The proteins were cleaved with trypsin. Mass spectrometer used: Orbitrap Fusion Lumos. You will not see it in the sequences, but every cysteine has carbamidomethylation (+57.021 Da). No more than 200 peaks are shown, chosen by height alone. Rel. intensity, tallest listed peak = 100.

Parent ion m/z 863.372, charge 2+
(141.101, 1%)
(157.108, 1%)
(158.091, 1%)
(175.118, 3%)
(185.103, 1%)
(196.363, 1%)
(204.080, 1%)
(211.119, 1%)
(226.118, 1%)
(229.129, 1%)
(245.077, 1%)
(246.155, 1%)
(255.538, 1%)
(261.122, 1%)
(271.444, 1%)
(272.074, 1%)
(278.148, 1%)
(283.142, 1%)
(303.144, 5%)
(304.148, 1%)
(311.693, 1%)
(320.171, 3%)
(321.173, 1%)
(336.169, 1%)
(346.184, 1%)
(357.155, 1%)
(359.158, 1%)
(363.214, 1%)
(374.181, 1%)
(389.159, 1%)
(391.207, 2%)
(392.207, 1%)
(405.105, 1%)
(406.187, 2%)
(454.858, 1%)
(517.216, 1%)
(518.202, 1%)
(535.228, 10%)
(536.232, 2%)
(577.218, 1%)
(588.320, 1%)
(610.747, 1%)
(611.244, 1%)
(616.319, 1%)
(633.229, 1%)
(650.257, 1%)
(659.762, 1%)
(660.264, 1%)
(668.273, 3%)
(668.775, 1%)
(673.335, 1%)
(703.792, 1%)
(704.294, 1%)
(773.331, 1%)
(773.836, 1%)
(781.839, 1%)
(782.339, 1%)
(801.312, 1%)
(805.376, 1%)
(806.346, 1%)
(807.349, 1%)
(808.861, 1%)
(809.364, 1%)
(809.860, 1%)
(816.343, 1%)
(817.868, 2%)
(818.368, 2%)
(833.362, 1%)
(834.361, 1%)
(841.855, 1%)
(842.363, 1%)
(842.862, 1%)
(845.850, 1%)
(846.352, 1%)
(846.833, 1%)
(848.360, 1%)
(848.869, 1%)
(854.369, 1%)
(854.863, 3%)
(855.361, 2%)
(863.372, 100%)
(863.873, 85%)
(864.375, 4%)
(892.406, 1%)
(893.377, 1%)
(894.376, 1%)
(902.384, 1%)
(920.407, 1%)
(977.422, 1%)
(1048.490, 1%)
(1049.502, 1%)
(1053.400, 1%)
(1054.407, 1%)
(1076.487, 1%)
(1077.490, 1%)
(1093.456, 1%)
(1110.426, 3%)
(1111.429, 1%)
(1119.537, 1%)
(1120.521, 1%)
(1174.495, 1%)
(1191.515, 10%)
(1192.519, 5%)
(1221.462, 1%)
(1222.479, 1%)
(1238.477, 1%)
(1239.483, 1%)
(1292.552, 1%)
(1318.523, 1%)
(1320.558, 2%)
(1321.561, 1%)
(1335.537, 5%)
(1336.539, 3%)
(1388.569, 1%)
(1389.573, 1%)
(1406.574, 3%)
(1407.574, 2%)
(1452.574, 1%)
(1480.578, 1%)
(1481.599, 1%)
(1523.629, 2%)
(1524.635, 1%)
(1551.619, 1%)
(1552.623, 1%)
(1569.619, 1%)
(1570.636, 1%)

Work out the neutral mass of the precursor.
Evaluating 2 × (m/z − 1.00728) gives 1724.729 Da.

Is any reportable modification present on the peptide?
No modifications to list.

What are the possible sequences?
{"YRAPQGCSGVDECAR": "99%"}

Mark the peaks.
157.108 → y(1)-18
158.091 → y(1)-17
175.118 → y(1)
226.118 → int(PQ)
229.129 → y(2)-17
245.077 → int(DE)
246.155 → y(2)
303.144 → b(2)-17
304.148 → b(2)-17 iso1
320.171 → b(2)
321.173 → b(2) iso1
363.214 → a(3)
374.181 → b(3)-17
389.159 → y(3)-17
391.207 → b(3)
392.207 → b(3) iso1
405.105 → int(DEC)
406.187 → y(3)
517.216 → y(4)-18
518.202 → y(4)-17
535.228 → y(4)
536.232 → y(4) iso1
588.320 → a(5)
610.747 → y(11)-18^2
611.244 → y(11)-18^2 iso1
616.319 → b(5)
633.229 → y(5)-17
650.257 → y(5)
659.762 → y(12)-17^2
660.264 → y(12)-17^2 iso1
668.273 → y(12)^2
668.775 → y(12)^2 iso1
673.335 → b(6)
703.792 → y(13)^2
704.294 → y(13)^2 iso1
773.331 → y(14)-17^2
773.836 → y(14)-17^2 iso1
781.839 → y(14)^2
782.339 → y(14)^2 iso1
805.376 → a(7)
806.346 → y(7)
807.349 → y(7) iso1
816.343 → b(7)-17
833.362 → b(7)
834.361 → b(7) iso1
854.369 → precursor-18^2
854.863 → precursor-17^2
855.361 → precursor-17^2 iso1
863.372 → precursor^2
863.873 → precursor^2 iso1
864.375 → precursor^2 iso2
892.406 → a(8)
893.377 → y(8)
894.376 → y(8) iso1
902.384 → b(8)-18
920.407 → b(8)
977.422 → b(9)
1048.490 → a(10)
1049.502 → a(10) iso1
1053.400 → y(9)
1054.407 → y(9) iso1
1076.487 → b(10)
1077.490 → b(10) iso1
1110.426 → y(10)
1111.429 → y(10) iso1
1174.495 → b(11)-17
1191.515 → b(11)
1192.519 → b(11) iso1
1221.462 → y(11)-17
1238.477 → y(11)
1239.483 → y(11) iso1
1318.523 → y(12)-17
1320.558 → b(12)
1321.561 → b(12) iso1
1335.537 → y(12)
1336.539 → y(12) iso1
1388.569 → y(13)-18
1406.574 → y(13)
1407.574 → y(13) iso1
1480.578 → b(13)
1523.629 → a(14)
1524.635 → a(14) iso1
1551.619 → b(14)
1552.623 → b(14) iso1

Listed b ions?
b2, b3, b5, b6, b7, b8, b9, b10, b11, b12, b13 and b14.

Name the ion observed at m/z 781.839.
Assignment for m/z 781.839: y(14)^2, i.e. the last 14 residues (RAPQGCSGVDECAR), charge 2+.